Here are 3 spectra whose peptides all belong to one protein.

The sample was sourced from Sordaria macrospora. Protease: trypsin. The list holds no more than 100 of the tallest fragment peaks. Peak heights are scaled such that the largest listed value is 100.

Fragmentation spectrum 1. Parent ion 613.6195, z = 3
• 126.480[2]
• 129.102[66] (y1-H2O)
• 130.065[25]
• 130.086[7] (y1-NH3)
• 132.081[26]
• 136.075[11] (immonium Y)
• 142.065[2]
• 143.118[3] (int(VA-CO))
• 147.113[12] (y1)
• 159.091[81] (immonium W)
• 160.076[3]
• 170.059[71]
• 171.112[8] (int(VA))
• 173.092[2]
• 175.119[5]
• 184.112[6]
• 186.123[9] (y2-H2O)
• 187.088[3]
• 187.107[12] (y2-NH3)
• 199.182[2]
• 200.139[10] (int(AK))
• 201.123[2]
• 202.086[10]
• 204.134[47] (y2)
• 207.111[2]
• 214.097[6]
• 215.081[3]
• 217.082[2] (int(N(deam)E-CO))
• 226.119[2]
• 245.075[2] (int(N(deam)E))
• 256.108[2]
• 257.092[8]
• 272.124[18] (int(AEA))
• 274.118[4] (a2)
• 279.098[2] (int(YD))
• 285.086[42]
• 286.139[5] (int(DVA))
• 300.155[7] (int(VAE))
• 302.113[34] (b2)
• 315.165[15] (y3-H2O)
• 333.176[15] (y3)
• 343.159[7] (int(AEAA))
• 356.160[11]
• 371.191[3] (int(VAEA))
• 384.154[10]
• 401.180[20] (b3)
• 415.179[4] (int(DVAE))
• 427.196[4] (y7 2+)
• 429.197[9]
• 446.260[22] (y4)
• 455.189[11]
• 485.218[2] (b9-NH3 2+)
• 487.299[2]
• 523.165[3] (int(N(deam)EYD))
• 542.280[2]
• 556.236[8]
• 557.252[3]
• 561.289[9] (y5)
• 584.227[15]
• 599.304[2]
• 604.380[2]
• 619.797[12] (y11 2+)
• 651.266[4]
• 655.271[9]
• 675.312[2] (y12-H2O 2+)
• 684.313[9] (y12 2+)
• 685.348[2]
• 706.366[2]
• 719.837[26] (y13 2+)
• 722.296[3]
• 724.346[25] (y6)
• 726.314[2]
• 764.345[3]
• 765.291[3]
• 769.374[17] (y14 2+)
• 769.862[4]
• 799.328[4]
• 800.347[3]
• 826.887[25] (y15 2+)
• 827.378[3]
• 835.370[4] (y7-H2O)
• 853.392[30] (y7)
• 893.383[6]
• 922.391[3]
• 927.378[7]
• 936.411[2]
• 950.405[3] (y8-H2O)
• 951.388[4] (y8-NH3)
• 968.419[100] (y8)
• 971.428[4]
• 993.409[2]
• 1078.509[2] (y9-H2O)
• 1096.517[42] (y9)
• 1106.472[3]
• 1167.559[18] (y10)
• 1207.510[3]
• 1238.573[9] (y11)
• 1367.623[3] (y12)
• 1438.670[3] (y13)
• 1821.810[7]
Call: WDVAEAAKN(deam)EYDLEGK (prob. 0.99)

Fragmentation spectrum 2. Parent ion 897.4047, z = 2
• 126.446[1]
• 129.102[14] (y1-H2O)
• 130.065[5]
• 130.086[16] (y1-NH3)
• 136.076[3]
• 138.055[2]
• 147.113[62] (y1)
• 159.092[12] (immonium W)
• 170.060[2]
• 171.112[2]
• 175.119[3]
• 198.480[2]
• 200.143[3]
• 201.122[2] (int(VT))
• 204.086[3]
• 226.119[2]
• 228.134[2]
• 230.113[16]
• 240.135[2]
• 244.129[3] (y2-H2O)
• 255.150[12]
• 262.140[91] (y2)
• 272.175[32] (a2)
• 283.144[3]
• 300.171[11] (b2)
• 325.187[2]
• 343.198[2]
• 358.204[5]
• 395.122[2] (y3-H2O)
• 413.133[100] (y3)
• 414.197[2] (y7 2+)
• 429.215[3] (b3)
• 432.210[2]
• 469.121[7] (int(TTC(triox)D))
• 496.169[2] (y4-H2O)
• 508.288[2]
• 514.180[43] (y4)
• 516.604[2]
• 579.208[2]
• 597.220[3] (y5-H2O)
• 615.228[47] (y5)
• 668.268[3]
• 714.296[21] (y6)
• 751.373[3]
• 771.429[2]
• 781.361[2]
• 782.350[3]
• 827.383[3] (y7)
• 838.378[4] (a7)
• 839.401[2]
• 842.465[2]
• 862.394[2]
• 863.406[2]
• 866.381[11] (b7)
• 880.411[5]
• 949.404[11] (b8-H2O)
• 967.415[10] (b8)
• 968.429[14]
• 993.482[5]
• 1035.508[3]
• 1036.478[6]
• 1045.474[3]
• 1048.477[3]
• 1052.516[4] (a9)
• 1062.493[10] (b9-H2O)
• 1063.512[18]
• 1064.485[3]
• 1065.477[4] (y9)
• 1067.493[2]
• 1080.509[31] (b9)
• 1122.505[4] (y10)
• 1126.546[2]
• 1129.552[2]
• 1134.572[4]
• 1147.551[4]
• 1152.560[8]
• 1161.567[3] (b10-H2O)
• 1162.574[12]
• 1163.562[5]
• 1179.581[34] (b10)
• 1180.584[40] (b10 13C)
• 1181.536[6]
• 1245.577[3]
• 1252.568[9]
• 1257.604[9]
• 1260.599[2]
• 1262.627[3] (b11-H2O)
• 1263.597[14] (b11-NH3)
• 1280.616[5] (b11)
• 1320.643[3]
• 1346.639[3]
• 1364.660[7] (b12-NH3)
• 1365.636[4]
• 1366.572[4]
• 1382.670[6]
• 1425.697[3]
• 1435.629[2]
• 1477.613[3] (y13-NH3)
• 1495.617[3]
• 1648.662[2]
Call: WLEDQGHTLVTTC(triox)DK (prob. 0.90)

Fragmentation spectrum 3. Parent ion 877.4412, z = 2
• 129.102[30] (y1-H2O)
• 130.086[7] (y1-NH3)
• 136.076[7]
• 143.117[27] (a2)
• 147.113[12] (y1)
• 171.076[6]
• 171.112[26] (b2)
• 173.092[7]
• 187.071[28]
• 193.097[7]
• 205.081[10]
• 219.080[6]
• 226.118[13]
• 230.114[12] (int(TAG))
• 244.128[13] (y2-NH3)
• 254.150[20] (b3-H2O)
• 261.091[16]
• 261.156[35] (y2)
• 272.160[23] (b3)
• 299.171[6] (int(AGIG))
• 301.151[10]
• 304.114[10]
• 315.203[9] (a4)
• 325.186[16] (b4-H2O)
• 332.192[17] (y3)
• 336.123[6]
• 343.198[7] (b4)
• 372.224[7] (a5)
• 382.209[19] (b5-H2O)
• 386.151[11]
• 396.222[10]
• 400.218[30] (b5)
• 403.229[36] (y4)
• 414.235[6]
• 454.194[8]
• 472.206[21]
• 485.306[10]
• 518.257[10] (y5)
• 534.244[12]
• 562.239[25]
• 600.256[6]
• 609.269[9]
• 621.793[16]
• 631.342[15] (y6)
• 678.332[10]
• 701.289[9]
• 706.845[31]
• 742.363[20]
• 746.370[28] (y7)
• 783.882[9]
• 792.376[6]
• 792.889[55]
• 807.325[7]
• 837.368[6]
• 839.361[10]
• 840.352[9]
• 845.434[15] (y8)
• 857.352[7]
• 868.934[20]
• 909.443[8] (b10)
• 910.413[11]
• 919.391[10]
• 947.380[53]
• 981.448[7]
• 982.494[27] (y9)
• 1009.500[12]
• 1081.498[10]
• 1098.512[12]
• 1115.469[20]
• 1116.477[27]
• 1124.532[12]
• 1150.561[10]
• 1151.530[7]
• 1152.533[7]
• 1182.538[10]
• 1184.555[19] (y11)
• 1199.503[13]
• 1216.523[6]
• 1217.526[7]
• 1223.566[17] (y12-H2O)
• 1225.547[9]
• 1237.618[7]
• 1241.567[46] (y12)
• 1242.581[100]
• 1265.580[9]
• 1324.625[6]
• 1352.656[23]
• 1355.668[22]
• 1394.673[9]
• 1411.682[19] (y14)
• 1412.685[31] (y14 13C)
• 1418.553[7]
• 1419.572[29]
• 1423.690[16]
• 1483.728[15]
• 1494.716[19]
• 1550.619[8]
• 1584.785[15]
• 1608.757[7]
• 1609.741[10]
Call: AVTAGIGSDHVDLDAANK (prob. 0.99)

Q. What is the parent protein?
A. Formate dehydrogenase (SMACR_02657, A0A8S9A2M9).

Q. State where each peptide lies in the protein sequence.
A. WLEDQGHTLVTTCDK (107-121), AVTAGIGSDHVDLDAANK (162-179), WDVAEAAKNEYDLEGK (224-239).

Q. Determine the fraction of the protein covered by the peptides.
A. Residue count: 49 covered of 450 total (11%).